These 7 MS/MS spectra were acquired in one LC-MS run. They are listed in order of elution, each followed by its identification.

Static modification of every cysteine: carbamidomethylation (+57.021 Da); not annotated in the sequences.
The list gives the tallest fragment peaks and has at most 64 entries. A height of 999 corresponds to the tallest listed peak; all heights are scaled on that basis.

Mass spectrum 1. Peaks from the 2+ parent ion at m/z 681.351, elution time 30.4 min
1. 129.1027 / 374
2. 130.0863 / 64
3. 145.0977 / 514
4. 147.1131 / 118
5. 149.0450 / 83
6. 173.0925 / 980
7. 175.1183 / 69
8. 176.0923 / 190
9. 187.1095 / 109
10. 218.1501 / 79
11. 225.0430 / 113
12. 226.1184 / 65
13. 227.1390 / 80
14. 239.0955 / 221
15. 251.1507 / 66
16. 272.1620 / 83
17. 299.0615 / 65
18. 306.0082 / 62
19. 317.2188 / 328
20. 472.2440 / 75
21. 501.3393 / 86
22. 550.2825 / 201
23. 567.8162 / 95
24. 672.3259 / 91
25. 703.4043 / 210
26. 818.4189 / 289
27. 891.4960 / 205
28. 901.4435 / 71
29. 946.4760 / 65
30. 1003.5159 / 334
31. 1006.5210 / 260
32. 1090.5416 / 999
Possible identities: {"TAVSGQDSDLAAVK": 0.99}
Assignments:
1. 129.1027 / 374 y1-H2O
2. 130.0863 / 64 y1-NH3
3. 145.0977 / 514 a2
4. 147.1131 / 118 y1
5. 149.0450 / 83 unassigned
6. 173.0925 / 980 b2
7. 175.1183 / 69 unassigned
8. 176.0923 / 190 unassigned
9. 187.1095 / 109 internal VS
10. 218.1501 / 79 unassigned
11. 225.0430 / 113 unassigned
12. 226.1184 / 65 unassigned
13. 227.1390 / 80 unassigned
14. 239.0955 / 221 unassigned
15. 251.1507 / 66 unassigned
16. 272.1620 / 83 b3
17. 299.0615 / 65 unassigned
18. 306.0082 / 62 unassigned
19. 317.2188 / 328 y3
20. 472.2440 / 75 unassigned
21. 501.3393 / 86 y5
22. 550.2825 / 201 unassigned
23. 567.8162 / 95 unassigned
24. 672.3259 / 91 unassigned
25. 703.4043 / 210 y7
26. 818.4189 / 289 y8
27. 891.4960 / 205 unassigned
28. 901.4435 / 71 unassigned
29. 946.4760 / 65 y9
30. 1003.5159 / 334 y10
31. 1006.5210 / 260 unassigned
32. 1090.5416 / 999 y11

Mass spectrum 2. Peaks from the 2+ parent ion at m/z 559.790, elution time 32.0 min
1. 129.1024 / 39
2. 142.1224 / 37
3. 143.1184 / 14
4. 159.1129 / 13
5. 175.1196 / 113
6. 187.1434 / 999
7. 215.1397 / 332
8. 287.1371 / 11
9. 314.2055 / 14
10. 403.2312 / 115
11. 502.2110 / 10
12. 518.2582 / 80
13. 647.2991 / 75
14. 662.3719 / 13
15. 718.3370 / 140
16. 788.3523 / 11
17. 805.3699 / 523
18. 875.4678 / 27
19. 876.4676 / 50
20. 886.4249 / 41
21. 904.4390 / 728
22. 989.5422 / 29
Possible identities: {"TIVSAEDVER": 0.99}
Assignments:
1. 129.1024 / 39 unassigned
2. 142.1224 / 37 unassigned
3. 143.1184 / 14 unassigned
4. 159.1129 / 13 unassigned
5. 175.1196 / 113 y1
6. 187.1434 / 999 a2
7. 215.1397 / 332 b2
8. 287.1371 / 11 y2-NH3
9. 314.2055 / 14 b3
10. 403.2312 / 115 y3
11. 502.2110 / 10 unassigned
12. 518.2582 / 80 y4
13. 647.2991 / 75 y5
14. 662.3719 / 13 unassigned
15. 718.3370 / 140 y6
16. 788.3523 / 11 unassigned
17. 805.3699 / 523 y7
18. 875.4678 / 27 unassigned
19. 876.4676 / 50 unassigned
20. 886.4249 / 41 y8-H2O
21. 904.4390 / 728 y8
22. 989.5422 / 29 unassigned

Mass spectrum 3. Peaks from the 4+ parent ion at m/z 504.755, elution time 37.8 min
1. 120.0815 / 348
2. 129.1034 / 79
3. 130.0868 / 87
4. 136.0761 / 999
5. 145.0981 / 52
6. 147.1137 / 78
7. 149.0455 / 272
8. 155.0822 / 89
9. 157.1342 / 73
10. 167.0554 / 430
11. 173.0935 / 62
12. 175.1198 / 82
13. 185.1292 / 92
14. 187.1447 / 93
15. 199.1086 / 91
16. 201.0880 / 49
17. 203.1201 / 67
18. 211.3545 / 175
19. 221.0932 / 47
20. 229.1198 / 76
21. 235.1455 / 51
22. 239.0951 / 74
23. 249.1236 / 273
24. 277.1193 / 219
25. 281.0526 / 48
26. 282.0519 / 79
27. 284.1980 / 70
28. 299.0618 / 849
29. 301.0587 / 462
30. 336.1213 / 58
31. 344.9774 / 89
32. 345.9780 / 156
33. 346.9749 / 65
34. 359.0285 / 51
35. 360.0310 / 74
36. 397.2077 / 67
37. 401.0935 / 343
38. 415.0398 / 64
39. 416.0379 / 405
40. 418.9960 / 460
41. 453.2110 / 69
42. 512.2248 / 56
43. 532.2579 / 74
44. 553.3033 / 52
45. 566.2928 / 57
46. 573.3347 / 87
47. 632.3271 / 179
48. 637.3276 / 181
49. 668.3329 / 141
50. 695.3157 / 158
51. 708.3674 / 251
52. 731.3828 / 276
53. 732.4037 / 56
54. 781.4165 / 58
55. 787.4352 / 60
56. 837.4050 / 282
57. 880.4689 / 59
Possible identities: {"YQGGHNAGHTLVIDGVSYK": 0.90}
Assignments:
1. 120.0815 / 348 unassigned
2. 129.1034 / 79 y1-H2O
3. 130.0868 / 87 y1-NH3
4. 136.0761 / 999 Y immonium
5. 145.0981 / 52 unassigned
6. 147.1137 / 78 y1
7. 149.0455 / 272 unassigned
8. 155.0822 / 89 unassigned
9. 157.1342 / 73 unassigned
10. 167.0554 / 430 unassigned
11. 173.0935 / 62 unassigned
12. 175.1198 / 82 unassigned
13. 185.1292 / 92 unassigned
14. 187.1447 / 93 unassigned
15. 199.1086 / 91 y3²⁺
16. 201.0880 / 49 unassigned
17. 203.1201 / 67 unassigned
18. 211.3545 / 175 unassigned
19. 221.0932 / 47 unassigned
20. 229.1198 / 76 unassigned
21. 235.1455 / 51 unassigned
22. 239.0951 / 74 unassigned
23. 249.1236 / 273 unassigned
24. 277.1193 / 219 unassigned
25. 281.0526 / 48 unassigned
26. 282.0519 / 79 unassigned
27. 284.1980 / 70 unassigned
28. 299.0618 / 849 unassigned
29. 301.0587 / 462 unassigned
30. 336.1213 / 58 unassigned
31. 344.9774 / 89 unassigned
32. 345.9780 / 156 unassigned
33. 346.9749 / 65 unassigned
34. 359.0285 / 51 unassigned
35. 360.0310 / 74 unassigned
36. 397.2077 / 67 y3
37. 401.0935 / 343 unassigned
38. 415.0398 / 64 unassigned
39. 416.0379 / 405 unassigned
40. 418.9960 / 460 unassigned
41. 453.2110 / 69 unassigned
42. 512.2248 / 56 b10²⁺
43. 532.2579 / 74 unassigned
44. 553.3033 / 52 y5
45. 566.2928 / 57 unassigned
46. 573.3347 / 87 unassigned
47. 632.3271 / 179 unassigned
48. 637.3276 / 181 unassigned
49. 668.3329 / 141 y6
50. 695.3157 / 158 unassigned
51. 708.3674 / 251 unassigned
52. 731.3828 / 276 unassigned
53. 732.4037 / 56 unassigned
54. 781.4165 / 58 y7
55. 787.4352 / 60 unassigned
56. 837.4050 / 282 unassigned
57. 880.4689 / 59 y8

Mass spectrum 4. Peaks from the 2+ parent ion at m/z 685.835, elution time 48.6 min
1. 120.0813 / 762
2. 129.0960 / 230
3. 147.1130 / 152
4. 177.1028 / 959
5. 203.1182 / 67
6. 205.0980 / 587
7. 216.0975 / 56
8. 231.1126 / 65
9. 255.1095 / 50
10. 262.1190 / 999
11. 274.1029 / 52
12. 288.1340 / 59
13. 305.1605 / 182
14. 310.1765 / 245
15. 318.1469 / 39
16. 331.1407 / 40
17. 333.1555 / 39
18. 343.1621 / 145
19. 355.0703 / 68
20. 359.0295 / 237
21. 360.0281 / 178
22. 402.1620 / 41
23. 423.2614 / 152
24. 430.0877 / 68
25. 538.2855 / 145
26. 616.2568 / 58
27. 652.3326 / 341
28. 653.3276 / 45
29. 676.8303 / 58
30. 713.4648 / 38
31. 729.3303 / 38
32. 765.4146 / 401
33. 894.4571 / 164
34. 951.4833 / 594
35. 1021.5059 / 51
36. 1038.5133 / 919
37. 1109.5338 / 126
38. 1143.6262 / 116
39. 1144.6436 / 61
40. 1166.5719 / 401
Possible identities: {"GFGASGEINDLYK": 0.99}
Assignments:
1. 120.0813 / 762 F immonium
2. 129.0960 / 230 unassigned
3. 147.1130 / 152 y1
4. 177.1028 / 959 a2
5. 203.1182 / 67 unassigned
6. 205.0980 / 587 b2
7. 216.0975 / 56 internal GAS
8. 231.1126 / 65 unassigned
9. 255.1095 / 50 unassigned
10. 262.1190 / 999 b3
11. 274.1029 / 52 internal SGE
12. 288.1340 / 59 unassigned
13. 305.1605 / 182 a4
14. 310.1765 / 245 y2
15. 318.1469 / 39 unassigned
16. 331.1407 / 40 unassigned
17. 333.1555 / 39 b4
18. 343.1621 / 145 internal IND
19. 355.0703 / 68 unassigned
20. 359.0295 / 237 unassigned
21. 360.0281 / 178 unassigned
22. 402.1620 / 41 unassigned
23. 423.2614 / 152 y3
24. 430.0877 / 68 unassigned
25. 538.2855 / 145 y4
26. 616.2568 / 58 unassigned
27. 652.3326 / 341 y5
28. 653.3276 / 45 unassigned
29. 676.8303 / 58 precursor-H2O²⁺
30. 713.4648 / 38 unassigned
31. 729.3303 / 38 unassigned
32. 765.4146 / 401 y6
33. 894.4571 / 164 y7
34. 951.4833 / 594 y8
35. 1021.5059 / 51 unassigned
36. 1038.5133 / 919 y9
37. 1109.5338 / 126 unassigned
38. 1143.6262 / 116 unassigned
39. 1144.6436 / 61 unassigned
40. 1166.5719 / 401 y11

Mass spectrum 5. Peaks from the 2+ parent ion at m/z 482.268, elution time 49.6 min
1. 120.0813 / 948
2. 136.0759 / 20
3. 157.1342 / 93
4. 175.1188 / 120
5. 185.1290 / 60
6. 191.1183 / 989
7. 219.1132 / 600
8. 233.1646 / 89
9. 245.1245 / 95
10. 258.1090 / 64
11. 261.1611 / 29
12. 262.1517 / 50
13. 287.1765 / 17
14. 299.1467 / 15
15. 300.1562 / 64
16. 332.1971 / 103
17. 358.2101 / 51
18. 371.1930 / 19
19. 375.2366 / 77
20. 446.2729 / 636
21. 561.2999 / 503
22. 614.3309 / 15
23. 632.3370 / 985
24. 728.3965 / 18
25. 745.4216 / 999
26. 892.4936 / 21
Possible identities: {"AFLADALSR": 0.99}
Assignments:
1. 120.0813 / 948 F immonium
2. 136.0759 / 20 unassigned
3. 157.1342 / 93 internal LA-CO
4. 175.1188 / 120 y1
5. 185.1290 / 60 internal LA
6. 191.1183 / 989 a2
7. 219.1132 / 600 b2
8. 233.1646 / 89 internal FL-CO
9. 245.1245 / 95 y2-NH3
10. 258.1090 / 64 internal ADA
11. 261.1611 / 29 internal FL
12. 262.1517 / 50 y2
13. 287.1765 / 17 unassigned
14. 299.1467 / 15 unassigned
15. 300.1562 / 64 internal LAD
16. 332.1971 / 103 b3
17. 358.2101 / 51 y3-NH3
18. 371.1930 / 19 internal LADA
19. 375.2366 / 77 y3
20. 446.2729 / 636 y4
21. 561.2999 / 503 y5
22. 614.3309 / 15 y6-H2O
23. 632.3370 / 985 y6
24. 728.3965 / 18 y7-NH3
25. 745.4216 / 999 y7
26. 892.4936 / 21 y8

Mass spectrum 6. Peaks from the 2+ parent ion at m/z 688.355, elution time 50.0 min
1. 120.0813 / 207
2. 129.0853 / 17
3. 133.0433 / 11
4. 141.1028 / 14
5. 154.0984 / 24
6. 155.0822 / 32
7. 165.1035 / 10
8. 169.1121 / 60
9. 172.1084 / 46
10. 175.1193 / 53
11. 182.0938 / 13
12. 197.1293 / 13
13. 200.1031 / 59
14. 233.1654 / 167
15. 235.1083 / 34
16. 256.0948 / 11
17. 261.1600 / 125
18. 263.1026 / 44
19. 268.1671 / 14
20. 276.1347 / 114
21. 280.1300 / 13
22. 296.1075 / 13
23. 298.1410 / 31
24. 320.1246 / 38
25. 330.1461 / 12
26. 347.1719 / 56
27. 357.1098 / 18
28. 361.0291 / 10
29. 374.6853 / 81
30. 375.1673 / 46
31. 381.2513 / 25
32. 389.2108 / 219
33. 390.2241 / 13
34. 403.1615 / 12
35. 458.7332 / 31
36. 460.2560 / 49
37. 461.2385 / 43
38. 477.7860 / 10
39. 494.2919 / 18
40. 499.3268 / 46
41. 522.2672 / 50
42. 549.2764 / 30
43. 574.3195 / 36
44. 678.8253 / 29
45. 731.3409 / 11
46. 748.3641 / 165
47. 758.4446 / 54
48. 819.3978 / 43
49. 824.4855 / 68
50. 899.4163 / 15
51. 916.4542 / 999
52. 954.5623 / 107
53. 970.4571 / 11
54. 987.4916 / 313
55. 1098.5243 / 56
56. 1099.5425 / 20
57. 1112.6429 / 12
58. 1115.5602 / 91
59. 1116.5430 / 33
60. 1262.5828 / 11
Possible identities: {"IFQAPAPEAFER": 0.99}
Assignments:
1. 120.0813 / 207 F immonium
2. 129.0853 / 17 unassigned
3. 133.0433 / 11 unassigned
4. 141.1028 / 14 unassigned
5. 154.0984 / 24 unassigned
6. 155.0822 / 32 unassigned
7. 165.1035 / 10 unassigned
8. 169.1121 / 60 unassigned
9. 172.1084 / 46 internal QA-CO
10. 175.1193 / 53 y1
11. 182.0938 / 13 unassigned
12. 197.1293 / 13 unassigned
13. 200.1031 / 59 internal QA
14. 233.1654 / 167 a2
15. 235.1083 / 34 unassigned
16. 256.0948 / 11 unassigned
17. 261.1600 / 125 b2
18. 263.1026 / 44 unassigned
19. 268.1671 / 14 unassigned
20. 276.1347 / 114 internal FQ
21. 280.1300 / 13 internal APE-H2O
22. 296.1075 / 13 unassigned
23. 298.1410 / 31 internal APE
24. 320.1246 / 38 unassigned
25. 330.1461 / 12 unassigned
26. 347.1719 / 56 internal FQA
27. 357.1098 / 18 unassigned
28. 361.0291 / 10 unassigned
29. 374.6853 / 81 y6²⁺
30. 375.1673 / 46 unassigned
31. 381.2513 / 25 unassigned
32. 389.2108 / 219 unassigned
33. 390.2241 / 13 unassigned
34. 403.1615 / 12 unassigned
35. 458.7332 / 31 y8²⁺
36. 460.2560 / 49 b4
37. 461.2385 / 43 unassigned
38. 477.7860 / 10 unassigned
39. 494.2919 / 18 unassigned
40. 499.3268 / 46 unassigned
41. 522.2672 / 50 y4
42. 549.2764 / 30 y10-H2O²⁺
43. 574.3195 / 36 unassigned
44. 678.8253 / 29 unassigned
45. 731.3409 / 11 y6-NH3
46. 748.3641 / 165 y6
47. 758.4446 / 54 unassigned
48. 819.3978 / 43 y7
49. 824.4855 / 68 unassigned
50. 899.4163 / 15 unassigned
51. 916.4542 / 999 y8
52. 954.5623 / 107 unassigned
53. 970.4571 / 11 y9-NH3
54. 987.4916 / 313 y9
55. 1098.5243 / 56 y10-NH3
56. 1099.5425 / 20 unassigned
57. 1112.6429 / 12 unassigned
58. 1115.5602 / 91 unassigned
59. 1116.5430 / 33 unassigned
60. 1262.5828 / 11 unassigned

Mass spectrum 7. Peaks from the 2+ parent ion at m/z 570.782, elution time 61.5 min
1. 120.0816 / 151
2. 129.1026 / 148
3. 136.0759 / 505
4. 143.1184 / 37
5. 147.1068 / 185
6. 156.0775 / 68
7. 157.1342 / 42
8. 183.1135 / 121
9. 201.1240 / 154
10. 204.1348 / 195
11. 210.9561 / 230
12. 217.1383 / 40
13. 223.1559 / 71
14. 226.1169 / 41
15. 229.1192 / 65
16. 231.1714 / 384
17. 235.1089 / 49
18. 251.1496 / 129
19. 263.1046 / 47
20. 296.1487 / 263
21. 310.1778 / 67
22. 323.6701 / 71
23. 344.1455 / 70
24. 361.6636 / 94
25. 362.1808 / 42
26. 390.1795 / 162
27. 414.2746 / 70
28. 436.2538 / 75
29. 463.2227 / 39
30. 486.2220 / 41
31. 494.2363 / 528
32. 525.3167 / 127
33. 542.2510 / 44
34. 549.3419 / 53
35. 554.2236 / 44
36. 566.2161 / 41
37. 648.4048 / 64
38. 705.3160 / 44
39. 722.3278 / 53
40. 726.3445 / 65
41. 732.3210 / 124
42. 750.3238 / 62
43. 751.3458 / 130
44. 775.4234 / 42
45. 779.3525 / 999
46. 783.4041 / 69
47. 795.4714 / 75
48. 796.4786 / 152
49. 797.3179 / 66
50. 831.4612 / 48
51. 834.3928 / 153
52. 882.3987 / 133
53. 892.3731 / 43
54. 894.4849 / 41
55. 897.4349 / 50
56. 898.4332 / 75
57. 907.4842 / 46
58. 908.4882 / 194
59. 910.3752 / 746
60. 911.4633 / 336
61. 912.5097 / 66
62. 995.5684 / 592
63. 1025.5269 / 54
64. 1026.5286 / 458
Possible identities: {"HIENPMGMLV": 0.99}
Assignments:
1. 120.0816 / 151 unassigned
2. 129.1026 / 148 unassigned
3. 136.0759 / 505 unassigned
4. 143.1184 / 37 unassigned
5. 147.1068 / 185 unassigned
6. 156.0775 / 68 unassigned
7. 157.1342 / 42 unassigned
8. 183.1135 / 121 unassigned
9. 201.1240 / 154 unassigned
10. 204.1348 / 195 unassigned
11. 210.9561 / 230 unassigned
12. 217.1383 / 40 unassigned
13. 223.1559 / 71 a2
14. 226.1169 / 41 unassigned
15. 229.1192 / 65 unassigned
16. 231.1714 / 384 y2
17. 235.1089 / 49 unassigned
18. 251.1496 / 129 b2
19. 263.1046 / 47 unassigned
20. 296.1487 / 263 b5²⁺
21. 310.1778 / 67 unassigned
22. 323.6701 / 71 unassigned
23. 344.1455 / 70 unassigned
24. 361.6636 / 94 b6²⁺
25. 362.1808 / 42 b3-H2O
26. 390.1795 / 162 b7²⁺
27. 414.2746 / 70 unassigned
28. 436.2538 / 75 unassigned
29. 463.2227 / 39 unassigned
30. 486.2220 / 41 unassigned
31. 494.2363 / 528 b4
32. 525.3167 / 127 unassigned
33. 542.2510 / 44 unassigned
34. 549.3419 / 53 unassigned
35. 554.2236 / 44 unassigned
36. 566.2161 / 41 unassigned
37. 648.4048 / 64 unassigned
38. 705.3160 / 44 b6-NH3
39. 722.3278 / 53 b6
40. 726.3445 / 65 unassigned
41. 732.3210 / 124 unassigned
42. 750.3238 / 62 unassigned
43. 751.3458 / 130 unassigned
44. 775.4234 / 42 unassigned
45. 779.3525 / 999 b7
46. 783.4041 / 69 unassigned
47. 795.4714 / 75 unassigned
48. 796.4786 / 152 unassigned
49. 797.3179 / 66 unassigned
50. 831.4612 / 48 unassigned
51. 834.3928 / 153 unassigned
52. 882.3987 / 133 unassigned
53. 892.3731 / 43 b8-H2O
54. 894.4849 / 41 unassigned
55. 897.4349 / 50 unassigned
56. 898.4332 / 75 unassigned
57. 907.4842 / 46 unassigned
58. 908.4882 / 194 unassigned
59. 910.3752 / 746 unassigned
60. 911.4633 / 336 unassigned
61. 912.5097 / 66 unassigned
62. 995.5684 / 592 unassigned
63. 1025.5269 / 54 unassigned
64. 1026.5286 / 458 unassigned

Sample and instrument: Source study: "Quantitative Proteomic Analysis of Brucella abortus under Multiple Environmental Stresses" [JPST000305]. Species sampled: Brucella abortus. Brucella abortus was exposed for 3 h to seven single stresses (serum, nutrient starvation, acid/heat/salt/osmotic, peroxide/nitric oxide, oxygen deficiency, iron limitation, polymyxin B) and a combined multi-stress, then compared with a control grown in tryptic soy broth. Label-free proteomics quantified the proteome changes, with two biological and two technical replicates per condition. Recorded for this sample: strain: 104-M; material: cells. The proteins underwent trypsin digestion. Measured on Q Exactive.